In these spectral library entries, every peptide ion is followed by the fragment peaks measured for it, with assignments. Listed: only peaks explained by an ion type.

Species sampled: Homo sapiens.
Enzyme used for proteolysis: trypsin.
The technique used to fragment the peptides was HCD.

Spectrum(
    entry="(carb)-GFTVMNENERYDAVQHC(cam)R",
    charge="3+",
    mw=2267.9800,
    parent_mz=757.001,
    mz=[173.128,175.119,201.123,244.092,248.102,321.155,331.140,349.150,430.210,448.218,472.207,600.267,602.786,699.337,724.329,770.371,788.853,789.353,837.355,845.872,885.396,902.876,911.390,952.417,952.914,960.926,961.425,1011.455,1048.461],
    int=[20,23,9,4,32,3,74,23,19,3,11,12,10,3,16,34,7,8,7,42,6,16,100,3,6,35,49,26,7],
    assignment=["int(TV-CO)","y1","int(TV)","int(NE)","b2","a3","b3-H2O","b3","b4-H2O","b4","y3","y4","y9++","y5","y11++","y6","y12++","y12++ 13C","y13-NH3++","y13++","y7","y14-NH3++","y14++","y15-NH3++","y15-NH3++ 13C","y15++","y15++ 13C","y16++","y8"]
)
Confidence: 99%

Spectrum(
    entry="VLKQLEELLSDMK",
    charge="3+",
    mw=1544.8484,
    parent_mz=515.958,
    mz=[102.055,104.053,129.102,130.087,147.113,185.165,199.180,213.160,215.139,227.175,241.082,242.150,242.186,243.135,257.160,259.092,260.142,278.153,297.152,298.139,316.151,356.221,370.245,371.191,393.179,420.743,429.234,469.314,480.213,499.290,582.398,593.296,658.349,658.843,667.356,706.381,711.447,714.890,723.894,724.395,817.415,822.469,835.424,840.482,953.567,964.465,1077.553,1188.586,1205.609],
    int=[31,10,95,16,33,68,11,19,7,8,6,6,14,9,6,7,8,94,7,6,20,6,18,8,18,8,6,14,99,14,12,100,7,9,37,46,12,6,11,13,13,6,37,29,10,14,17,10,19],
    assignment=["immonium E","immonium M","y1-H2O","y1-NH3","y1","a2","int(LL-CO)","b2","int(LE-CO)","int(LL)","int(EE-H2O)","int(QL)","int(LK)","int(LE)","int(KQ)","int(EE)","y2-H2O","y2","y5++","int(LSD-H2O)","int(LSD)","b6++","int(LKQ)","int(QLE)","y3","b7++","int(LLSD)","b4","y4","int(KQLE)","b5","y5","y11-H2O++","y11-NH3++","y11++","y6","b6","y12-H2O++","y12++","y12++ 13C","y7-H2O","b7-H2O","y7","b7","b8","y8","y9","y10-NH3","y10"]
)
Confidence: 99%

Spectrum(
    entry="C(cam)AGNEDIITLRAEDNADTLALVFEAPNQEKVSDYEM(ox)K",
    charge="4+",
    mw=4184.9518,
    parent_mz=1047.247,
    mz=[120.081,129.102,133.043,204.080,232.075,289.097,294.149,403.139,515.157,532.181,586.250,630.187,647.207,742.340,777.858,842.389,915.915,965.449,971.925,980.439,1021.978,1057.513,1072.514,1105.526,1142.900,1164.571,1314.631,1318.956,1343.641,1483.682,1484.673,1554.683,1683.781],
    int=[17,13,31,100,69,26,17,23,12,15,20,20,15,39,28,15,33,26,15,12,15,24,20,21,23,14,12,35,12,38,47,14,18],
    assignment=["immonium F","y1-H2O","a1","a2","b2","b3","y2","b4","b5-NH3","b5","y4","b6-NH3","b6","y12++","y13++","y14++","y15++","y16++","b18-NH3++","b18++","y17++","y18++","b20++","y19-NH3++","y30+++","y20++","b12","y35+++","b25-NH3++","y12","y12 13C","y13","y14"]
)
Confidence: 99%

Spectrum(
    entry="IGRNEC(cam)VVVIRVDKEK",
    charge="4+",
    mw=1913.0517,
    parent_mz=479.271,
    mz=[129.102,130.086,133.043,147.113,171.149,199.144,258.144,276.154,365.668,404.250,444.269,457.216,484.795,493.803,534.332,543.338,570.297,584.361,592.870,600.997,672.883,730.333,801.406,829.395,887.525,986.588],
    int=[47,17,10,20,10,7,8,10,12,10,7,15,7,40,13,94,17,3,22,100,4,20,3,12,3,7],
    assignment=["y1-H2O","y1-NH3","immonium C(cam)","y1","int(VV-CO)","int(VV)","y2-H2O","y2","b6++","y3","y7++","int(GRNE)","y8-H2O++","y8++","y9-H2O++","y9++","b5","y10-NH3++","y10++","y15+++","y11++","b6","a7","b7","y7","y8"]
)
Confidence: 99%